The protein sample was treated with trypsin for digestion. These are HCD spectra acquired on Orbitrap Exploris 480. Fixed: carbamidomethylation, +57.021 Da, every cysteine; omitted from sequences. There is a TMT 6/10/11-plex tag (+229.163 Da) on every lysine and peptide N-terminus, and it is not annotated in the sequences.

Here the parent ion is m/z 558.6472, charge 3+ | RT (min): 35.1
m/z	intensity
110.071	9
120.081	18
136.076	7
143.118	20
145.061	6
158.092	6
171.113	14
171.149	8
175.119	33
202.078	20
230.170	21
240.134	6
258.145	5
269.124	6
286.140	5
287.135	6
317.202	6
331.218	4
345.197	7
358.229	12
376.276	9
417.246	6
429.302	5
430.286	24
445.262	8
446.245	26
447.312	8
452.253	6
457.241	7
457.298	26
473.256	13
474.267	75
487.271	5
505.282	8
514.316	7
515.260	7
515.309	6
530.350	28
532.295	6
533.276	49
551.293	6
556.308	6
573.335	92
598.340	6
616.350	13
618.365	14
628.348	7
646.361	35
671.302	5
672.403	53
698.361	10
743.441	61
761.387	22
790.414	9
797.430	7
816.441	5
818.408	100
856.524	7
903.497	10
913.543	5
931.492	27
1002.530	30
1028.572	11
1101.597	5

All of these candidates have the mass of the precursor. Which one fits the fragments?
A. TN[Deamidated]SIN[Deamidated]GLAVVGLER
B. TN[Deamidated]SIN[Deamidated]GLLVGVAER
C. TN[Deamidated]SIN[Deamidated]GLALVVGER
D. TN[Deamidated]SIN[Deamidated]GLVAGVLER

Option A: TN[Deamidated]SIN[Deamidated]GLAVVGLER. b and y ions matched to peaks: 18 for A, 13 for B, 14 for C and 15 for D.

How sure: 98%
Peak identities:
143.118 → int GL-CO
158.092 → y1-NH3
171.113 → int GL
175.119 → y1
230.170 → cleaved tag
286.140 → int IN[Deamidated]G
287.135 → y2-NH3
331.218 → b1
417.246 → y3
446.245 → b2
457.241 → y4-NH3
474.267 → y4
505.282 → a3
515.260 → b3-H2O
533.276 → b3
556.308 → y5-NH3
573.335 → y5
618.365 → a4
628.348 → b4-H2O
646.361 → b4
672.403 → y6
743.441 → y7
761.387 → b5
790.414 → a6
818.408 → b6
856.524 → y8
903.497 → a7
913.543 → y9
931.492 → b7
1002.530 → b8
1028.572 → y10
1101.597 → b9